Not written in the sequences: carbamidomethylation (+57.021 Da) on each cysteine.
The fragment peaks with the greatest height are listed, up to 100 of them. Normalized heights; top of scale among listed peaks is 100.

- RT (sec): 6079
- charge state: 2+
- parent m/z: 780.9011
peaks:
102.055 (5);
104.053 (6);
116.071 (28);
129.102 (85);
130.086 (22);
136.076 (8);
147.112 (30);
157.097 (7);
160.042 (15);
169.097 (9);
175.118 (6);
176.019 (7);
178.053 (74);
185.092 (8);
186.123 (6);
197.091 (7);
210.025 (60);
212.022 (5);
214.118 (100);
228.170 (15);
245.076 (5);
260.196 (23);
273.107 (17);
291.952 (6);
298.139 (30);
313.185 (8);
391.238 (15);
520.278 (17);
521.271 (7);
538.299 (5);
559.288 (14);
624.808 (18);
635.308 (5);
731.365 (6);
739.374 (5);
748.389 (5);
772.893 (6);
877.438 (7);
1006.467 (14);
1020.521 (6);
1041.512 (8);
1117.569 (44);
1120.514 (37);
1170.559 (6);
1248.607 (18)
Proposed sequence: VNVKNEEIDEMIK (0.99)
PTMs: none
Elemental formula: C66H113N17O24S
Precursor error: +0.7 ppm
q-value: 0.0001
Observed mass: 1559.788 Da
Residues whose order the peaks leave open: none
Assigned peaks: 102.055 Imm-E | 104.053 Imm-M | 129.102 y1-H2O | 130.086 y1-NH3 | 147.112 y1 | 186.123 a2 | 197.091 b2-NH3 | 214.118 b2 | 228.170 int. VK | 245.076 int. DE | 260.196 y2 | 313.185 b3 | 391.238 y3 | 520.278 y4 | 538.299 b5-NH3 | 624.808 y10++ | 635.308 y5 | 731.365 y12++ | 748.389 y6 | 877.438 y7 | 1006.467 y8 | 1041.512 b9 | 1120.514 y9 | 1170.559 b10 | 1248.607 y10

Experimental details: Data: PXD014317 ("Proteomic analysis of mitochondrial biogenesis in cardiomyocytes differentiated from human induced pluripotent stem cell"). The study's record names Homo sapiens and Mus musculus. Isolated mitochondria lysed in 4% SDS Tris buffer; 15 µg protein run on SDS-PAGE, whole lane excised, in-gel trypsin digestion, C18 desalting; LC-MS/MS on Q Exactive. The digest was prepared with trypsin. Acquired on Q Exactive.